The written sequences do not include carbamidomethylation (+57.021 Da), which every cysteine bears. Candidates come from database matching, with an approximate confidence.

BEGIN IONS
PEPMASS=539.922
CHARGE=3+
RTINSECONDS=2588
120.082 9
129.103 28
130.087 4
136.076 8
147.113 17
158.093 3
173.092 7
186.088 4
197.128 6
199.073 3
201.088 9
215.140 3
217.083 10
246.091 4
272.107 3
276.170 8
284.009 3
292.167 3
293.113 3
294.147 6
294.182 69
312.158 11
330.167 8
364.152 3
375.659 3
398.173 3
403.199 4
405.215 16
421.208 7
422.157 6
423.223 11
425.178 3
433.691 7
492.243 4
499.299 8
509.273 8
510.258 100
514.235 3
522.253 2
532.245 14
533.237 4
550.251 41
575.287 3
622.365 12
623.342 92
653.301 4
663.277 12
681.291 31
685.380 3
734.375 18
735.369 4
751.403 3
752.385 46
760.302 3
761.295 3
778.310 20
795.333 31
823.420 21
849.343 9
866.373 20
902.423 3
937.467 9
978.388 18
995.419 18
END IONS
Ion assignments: y1 +K at 147.113 | y2 +F at 294.182 | y3 +Q[Deamidated] at 423.223 | y4 +S at 510.258 | y5 +I at 623.342 | y6 +E at 752.385 | y7 +A at 823.420 | y8 +N at 937.467 | b2 +KY at 292.167 | b3 +E at 421.208 | b4 +E at 550.251 | b5 +M at 681.291 | b6 +N at 795.333 | b6++ at 398.173 | b7 +A at 866.373 | b7++ at 433.691 | b8 +E at 995.419 | y1-H2O at 129.103 | y1-NH3 at 130.087 | y2-H2O at 276.170 | y3-H2O at 405.215 | y4-H2O at 492.243 | y6-H2O at 734.375 | b3-H2O at 403.199 | b4-H2O at 532.245 | b5-H2O at 663.277 | b6-NH3 at 778.310 | b7-NH3 at 849.343 | b7-NH3++ at 425.178 | b8-NH3 at 978.388 | a4 at 522.253 | a5 at 653.301 | int(NA-CO) at 158.093 | int(AE-CO) at 173.092 | int(NA) at 186.088 | int(SQ[Deamidated]-H2O) at 199.073 | int(AE) at 201.088 | int(SQ[Deamidated]) at 217.083 | int(MN) at 246.091 | int(YE) at 293.113 | int(EIS-H2O) at 312.158 | int(EIS) at 330.167 | int(SQ[Deamidated]F) at 364.152 | int(YEE) at 422.157 | imm. F at 120.082 | imm. Y at 136.076
Sequences that fit:
1) KYEEMNAEISQ[Deamidated]FK (99%)
Calculated monoisotopic mass: 1616.7392 Da
Bond coverage: 11 of 12
Protein match: Guanylate-binding protein 6 (GBP6, Q6ZN66)
Measured neutral mass: 1616.744 Da
Order not shown by the fragments: K1-Y2

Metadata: The sample was sourced from Homo sapiens. The proteins were cleaved with trypsin. Peptide fragmentation: HCD.